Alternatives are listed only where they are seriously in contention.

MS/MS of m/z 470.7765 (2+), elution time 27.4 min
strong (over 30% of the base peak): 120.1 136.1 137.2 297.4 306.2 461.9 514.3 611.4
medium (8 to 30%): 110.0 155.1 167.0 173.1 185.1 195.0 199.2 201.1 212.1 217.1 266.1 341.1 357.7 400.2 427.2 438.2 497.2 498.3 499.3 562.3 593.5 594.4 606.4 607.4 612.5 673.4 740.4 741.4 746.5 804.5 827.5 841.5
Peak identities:
155.1 → y1
562.3 → y4
804.5 → y6
137.2 → y1-H2O
673.4 → y5-H2O
606.4 → b5-NH3
461.9 → precursor-H2O++
120.1 → imm F
136.1 → imm Y
Candidates, best first:
1. K[+8.0142]IEPFYK[+8.0142]: about even, 40%
Precursor neutral mass: 939.538 Da

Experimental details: Sample source (organism): Homo sapiens. Conditions of this sample: strain: HEK293 Flp-In T-REx; material: whole cell lysate; medium: SILAC DMEM high glucose with 10% dialyzed FBS; time: 72 h after siRNA transfection; silac mix: TRABD siRNA versus non-targeting siRNA. Proteolysis was carried out with trypsin. Run on Orbitrap Ascend, fragmented with HCD. MS2 resolution: low (0.5 m/z tolerance).